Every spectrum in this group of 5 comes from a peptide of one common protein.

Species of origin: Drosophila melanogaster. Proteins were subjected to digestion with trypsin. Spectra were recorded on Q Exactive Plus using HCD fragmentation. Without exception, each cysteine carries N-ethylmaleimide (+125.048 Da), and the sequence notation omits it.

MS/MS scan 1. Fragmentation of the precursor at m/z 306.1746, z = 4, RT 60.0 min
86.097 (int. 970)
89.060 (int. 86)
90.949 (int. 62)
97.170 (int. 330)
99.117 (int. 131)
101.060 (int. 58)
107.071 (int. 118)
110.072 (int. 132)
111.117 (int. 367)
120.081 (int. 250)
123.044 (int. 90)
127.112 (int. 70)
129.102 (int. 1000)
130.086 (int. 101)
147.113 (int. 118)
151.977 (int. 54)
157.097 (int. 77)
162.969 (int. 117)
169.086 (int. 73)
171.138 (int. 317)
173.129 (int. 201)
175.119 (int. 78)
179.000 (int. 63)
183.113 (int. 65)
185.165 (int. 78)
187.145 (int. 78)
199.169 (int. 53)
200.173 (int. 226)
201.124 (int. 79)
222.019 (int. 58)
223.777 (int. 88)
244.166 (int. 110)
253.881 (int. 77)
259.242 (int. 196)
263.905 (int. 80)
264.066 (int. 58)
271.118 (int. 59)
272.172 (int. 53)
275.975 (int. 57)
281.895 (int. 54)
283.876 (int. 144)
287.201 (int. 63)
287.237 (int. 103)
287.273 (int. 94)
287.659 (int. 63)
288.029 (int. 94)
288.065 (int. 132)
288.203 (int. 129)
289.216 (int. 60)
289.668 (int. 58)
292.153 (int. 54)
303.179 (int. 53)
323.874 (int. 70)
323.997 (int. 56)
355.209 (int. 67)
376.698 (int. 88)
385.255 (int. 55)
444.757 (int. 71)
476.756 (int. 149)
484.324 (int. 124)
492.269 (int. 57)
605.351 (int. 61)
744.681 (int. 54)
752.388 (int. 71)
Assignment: GVLTVM[Oxidation]IHHAK
Assignment confidence: firm, 99%
Interpreted peaks:
Imm-L/I 86.097
Imm-H 110.072
a2 129.102
y1-NH3 130.086
y1 147.113
b2 157.097
y2-NH3 201.124
y5++ 303.179
y3 355.209
y6++ 376.698
y8-CH4SO++ 444.757
y8++ 476.756
y4 492.269
y5 605.351
y6 752.388

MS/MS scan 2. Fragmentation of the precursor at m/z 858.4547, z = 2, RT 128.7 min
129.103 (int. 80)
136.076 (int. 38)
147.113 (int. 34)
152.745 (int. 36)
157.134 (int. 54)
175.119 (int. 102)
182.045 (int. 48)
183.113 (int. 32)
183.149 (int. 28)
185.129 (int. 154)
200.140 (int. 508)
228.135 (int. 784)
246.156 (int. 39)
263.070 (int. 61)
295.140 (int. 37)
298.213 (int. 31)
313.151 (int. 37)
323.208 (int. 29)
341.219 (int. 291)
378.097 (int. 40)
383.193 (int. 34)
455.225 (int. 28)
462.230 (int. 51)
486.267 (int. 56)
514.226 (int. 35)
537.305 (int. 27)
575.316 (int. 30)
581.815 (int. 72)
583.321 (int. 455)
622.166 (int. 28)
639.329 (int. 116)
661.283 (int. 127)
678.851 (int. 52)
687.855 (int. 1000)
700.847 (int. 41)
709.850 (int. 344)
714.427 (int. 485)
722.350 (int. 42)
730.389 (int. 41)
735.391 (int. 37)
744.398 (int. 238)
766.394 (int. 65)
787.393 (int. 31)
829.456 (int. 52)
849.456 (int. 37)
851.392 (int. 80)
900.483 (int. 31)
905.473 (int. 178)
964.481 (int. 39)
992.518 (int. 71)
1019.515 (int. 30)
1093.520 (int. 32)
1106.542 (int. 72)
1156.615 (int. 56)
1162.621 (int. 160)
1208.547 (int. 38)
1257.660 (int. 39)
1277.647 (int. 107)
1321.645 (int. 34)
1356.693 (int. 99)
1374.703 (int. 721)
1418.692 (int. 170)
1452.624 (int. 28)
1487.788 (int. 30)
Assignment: ALLPSQSNPEAAATFAK
Assignment confidence: firm, 99%
Interpreted peaks:
y1-H2O 129.103
y1 147.113
a2 157.134
b2 185.129
y2-H2O 200.140
b3 298.213
y5 537.305
y14-H2O++ 700.847
y14++ 709.850
y15++ 766.394
y9 905.473
y10 1019.515
y11 1106.542
y13 1321.645
y14 1418.692

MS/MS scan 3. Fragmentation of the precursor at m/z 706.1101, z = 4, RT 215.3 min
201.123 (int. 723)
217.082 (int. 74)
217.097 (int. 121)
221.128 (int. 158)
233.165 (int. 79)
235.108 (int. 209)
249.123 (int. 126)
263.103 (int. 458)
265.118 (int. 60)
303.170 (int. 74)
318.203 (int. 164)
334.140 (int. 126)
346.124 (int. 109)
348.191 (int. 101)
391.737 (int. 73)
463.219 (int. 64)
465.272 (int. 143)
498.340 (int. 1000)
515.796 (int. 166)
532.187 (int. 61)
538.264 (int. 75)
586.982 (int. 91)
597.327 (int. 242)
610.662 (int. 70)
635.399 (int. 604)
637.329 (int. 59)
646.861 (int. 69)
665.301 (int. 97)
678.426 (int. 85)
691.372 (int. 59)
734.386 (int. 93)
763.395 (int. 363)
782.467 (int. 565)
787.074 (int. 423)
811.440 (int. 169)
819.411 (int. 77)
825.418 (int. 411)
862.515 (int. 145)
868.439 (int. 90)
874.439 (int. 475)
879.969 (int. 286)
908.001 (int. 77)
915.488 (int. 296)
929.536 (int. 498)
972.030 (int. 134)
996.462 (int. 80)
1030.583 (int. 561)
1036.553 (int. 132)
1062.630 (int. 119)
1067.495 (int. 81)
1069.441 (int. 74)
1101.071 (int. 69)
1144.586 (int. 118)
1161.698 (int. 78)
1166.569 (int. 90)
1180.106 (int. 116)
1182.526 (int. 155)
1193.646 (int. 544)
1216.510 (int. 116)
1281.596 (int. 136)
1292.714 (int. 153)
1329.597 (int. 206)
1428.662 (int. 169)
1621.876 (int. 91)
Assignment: SLFDASEEIAHSELVYTFFHPLLR
Assignment confidence: firm, 99%
Interpreted peaks:
b2 201.123
SE internal 217.082
TF-CO internal 221.128
FD-CO internal 235.108
TF internal 249.123
FD internal 263.103
YT internal 265.118
y5++ 318.203
FDA internal 334.140
SEE internal 346.124
b3 348.191
y6++ 391.737
b4 463.219
y7++ 465.272
y4 498.340
y8++ 515.796
y14+++ 586.982
y9++ 597.327
y15+++ 610.662
y5 635.399
y10++ 646.861
y17+++ 691.372
y18+++ 734.386
y19+++ 763.395
y6 782.467
y20+++ 787.074
y13++ 811.440
y21+++ 825.418
y22+++ 874.439
y14++ 879.969
y15++ 915.488
y7 929.536
y16++ 972.030
y8 1030.583
y17++ 1036.553
y18++ 1101.071
y19++ 1144.586
y20++ 1180.106
y9 1193.646
y10 1292.714
y13 1621.876

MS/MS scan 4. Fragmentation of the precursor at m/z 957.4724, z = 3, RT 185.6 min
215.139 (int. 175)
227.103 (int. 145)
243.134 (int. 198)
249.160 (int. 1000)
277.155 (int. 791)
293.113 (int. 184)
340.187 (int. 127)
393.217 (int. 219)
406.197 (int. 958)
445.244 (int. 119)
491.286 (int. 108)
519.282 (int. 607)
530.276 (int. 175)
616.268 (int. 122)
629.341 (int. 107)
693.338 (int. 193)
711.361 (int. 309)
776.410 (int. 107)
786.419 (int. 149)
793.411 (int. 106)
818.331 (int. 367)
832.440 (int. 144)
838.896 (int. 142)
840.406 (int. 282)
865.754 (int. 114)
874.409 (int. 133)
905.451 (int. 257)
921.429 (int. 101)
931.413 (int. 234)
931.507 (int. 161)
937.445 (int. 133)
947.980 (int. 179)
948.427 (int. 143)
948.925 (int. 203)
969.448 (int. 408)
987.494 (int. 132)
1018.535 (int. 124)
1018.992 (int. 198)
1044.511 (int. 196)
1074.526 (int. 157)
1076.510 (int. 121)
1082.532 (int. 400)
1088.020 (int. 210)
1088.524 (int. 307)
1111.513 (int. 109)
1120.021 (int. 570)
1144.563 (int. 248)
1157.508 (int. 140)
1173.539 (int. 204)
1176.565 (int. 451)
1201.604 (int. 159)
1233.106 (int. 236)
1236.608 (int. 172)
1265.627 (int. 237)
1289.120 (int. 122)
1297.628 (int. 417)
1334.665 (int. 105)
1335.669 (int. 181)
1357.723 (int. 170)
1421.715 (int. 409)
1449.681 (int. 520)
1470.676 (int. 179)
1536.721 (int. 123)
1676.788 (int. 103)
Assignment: LYELISDQRTDDPELLEFYHM[Oxidation]VK
Assignment confidence: firm, 99%
Interpreted peaks:
EL-CO internal 215.139
PE internal 227.103
EL internal 243.134
a2 249.160
b2 277.155
YE internal 293.113
PEL internal 340.187
y3 393.217
b3 406.197
a4 491.286
b4 519.282
y4 530.276
y5-CH4SO 629.341
y5 693.338
y11++ 711.361
y6-CH4SO 776.410
y6 840.406
y7-CH4SO 905.451
y7 969.448
y8-CH4SO 1018.535
y16++ 1018.992
y17-CH4SO++ 1044.511
y17++ 1076.510
y8 1082.532
y18-CH4SO++ 1088.020
y18-CH4SO++ isotope 1088.524
y18-NH3++ 1111.513
y18++ 1120.021
y19-CH4SO++ 1144.563
y19++ 1176.565
y20++ 1233.106
y21-CH4SO++ 1265.627
y21-NH3++ 1289.120
y21++ 1297.628
b11 1334.665
y11-CH4SO 1357.723
y11 1421.715
b12 1449.681

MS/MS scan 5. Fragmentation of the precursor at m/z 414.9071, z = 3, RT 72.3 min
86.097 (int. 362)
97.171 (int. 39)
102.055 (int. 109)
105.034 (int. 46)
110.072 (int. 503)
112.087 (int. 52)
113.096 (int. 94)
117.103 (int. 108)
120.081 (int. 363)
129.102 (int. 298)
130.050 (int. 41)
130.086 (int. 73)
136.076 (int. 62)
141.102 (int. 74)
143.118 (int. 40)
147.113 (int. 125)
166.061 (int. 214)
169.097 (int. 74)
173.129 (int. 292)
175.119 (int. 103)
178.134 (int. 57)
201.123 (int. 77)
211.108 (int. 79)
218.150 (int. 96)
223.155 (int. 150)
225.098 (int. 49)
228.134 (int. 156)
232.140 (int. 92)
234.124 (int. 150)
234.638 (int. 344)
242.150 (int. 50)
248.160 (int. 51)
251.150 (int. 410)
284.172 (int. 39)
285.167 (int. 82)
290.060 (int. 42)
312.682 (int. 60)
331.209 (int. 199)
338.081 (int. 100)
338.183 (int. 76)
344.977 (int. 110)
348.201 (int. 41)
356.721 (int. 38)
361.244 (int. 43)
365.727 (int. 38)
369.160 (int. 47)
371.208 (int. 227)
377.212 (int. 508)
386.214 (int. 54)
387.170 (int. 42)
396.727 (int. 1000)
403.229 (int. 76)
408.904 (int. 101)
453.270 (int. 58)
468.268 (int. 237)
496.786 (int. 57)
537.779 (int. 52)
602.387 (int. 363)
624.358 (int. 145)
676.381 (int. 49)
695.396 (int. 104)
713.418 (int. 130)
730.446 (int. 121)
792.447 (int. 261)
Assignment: LHSLPAGVHVGR
Assignment confidence: firm, 99%
Interpreted peaks:
Imm-L/I 86.097
Imm-H 110.072
Imm-R-NH3 112.087
PA-CO internal 141.102
PA internal 169.097
SL-CO internal 173.129
y1 175.119
SL internal 201.123
a2 223.155
HS internal 225.098
AGV internal 228.134
y2 232.140
y4++ 234.638
b2 251.150
y5++ 284.172
y6++ 312.682
y3 331.209
b3 338.183
y7++ 348.201
y11+++ 377.212
y8++ 396.727
p-H2O+++ 408.904
y9++ 453.270
y4 468.268
y10++ 496.786
y6 624.358
b7 676.381
y7 695.396
y8 792.447

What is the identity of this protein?
Phosphoinositide 3-kinase (Pi3K68D, Q9VTN5).